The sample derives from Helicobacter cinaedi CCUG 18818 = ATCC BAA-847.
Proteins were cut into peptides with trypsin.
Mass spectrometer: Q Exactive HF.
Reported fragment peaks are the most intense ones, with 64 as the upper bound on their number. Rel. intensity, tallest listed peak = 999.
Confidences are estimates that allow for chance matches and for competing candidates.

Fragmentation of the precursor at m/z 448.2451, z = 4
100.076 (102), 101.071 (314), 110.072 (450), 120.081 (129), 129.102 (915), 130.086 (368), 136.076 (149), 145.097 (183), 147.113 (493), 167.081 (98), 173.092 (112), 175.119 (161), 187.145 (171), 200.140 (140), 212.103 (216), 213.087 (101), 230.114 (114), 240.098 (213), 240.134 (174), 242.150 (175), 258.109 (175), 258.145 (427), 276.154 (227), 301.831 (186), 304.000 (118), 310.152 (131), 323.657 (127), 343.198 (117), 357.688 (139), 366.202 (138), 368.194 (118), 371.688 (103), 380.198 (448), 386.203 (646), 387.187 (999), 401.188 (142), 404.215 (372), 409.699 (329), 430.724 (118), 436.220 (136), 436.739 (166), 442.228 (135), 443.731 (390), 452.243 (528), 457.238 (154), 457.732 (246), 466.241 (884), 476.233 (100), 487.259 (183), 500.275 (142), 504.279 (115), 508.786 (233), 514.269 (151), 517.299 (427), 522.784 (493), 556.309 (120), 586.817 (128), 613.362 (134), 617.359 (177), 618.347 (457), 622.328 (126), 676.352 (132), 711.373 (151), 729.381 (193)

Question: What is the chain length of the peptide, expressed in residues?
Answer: It contains 15 residues.

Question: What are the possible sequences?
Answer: ATHKEHNLLQTLQEK
Reliability: 0.99
Runners-up: none

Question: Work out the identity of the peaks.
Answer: 387.187 y3-17; 129.102 y1-18; 466.241 b8^2; 386.203 y3-18; 147.113 y1; 522.784 b9^2; 618.347 y5; 110.072 imm(H); 517.299 y4; 258.145 y2-18; 404.215 y3; 130.086 y1-17; 409.699 b7^2; 101.071 imm(Q); 457.732 b8-17^2; 276.154 y2; 212.103 int QT-18; 240.098 int QE-18; 729.381 y6-17; 145.097 a2; 242.150 int LQ; 258.109 int QE; 457.238 b8-18^2; 514.269 b9-17^2; 500.275 y4-17; 401.188 b7-17^2; 310.152 b3; 586.817 b10^2; 343.198 int LQT; 230.114 int QT; 173.092 b2

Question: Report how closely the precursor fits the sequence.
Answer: We calculate m/z 448.2443, so the error is +1.7 ppm.

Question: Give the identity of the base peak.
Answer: mz=387.187; ion=y3-17; description=the last 3 residues (QEK), charge 1+ after loss of ammonia

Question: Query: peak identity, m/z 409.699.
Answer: That's b7^2 at m/z 409.699, in other words the first 7 residues (ATHKEHN), charge 2+.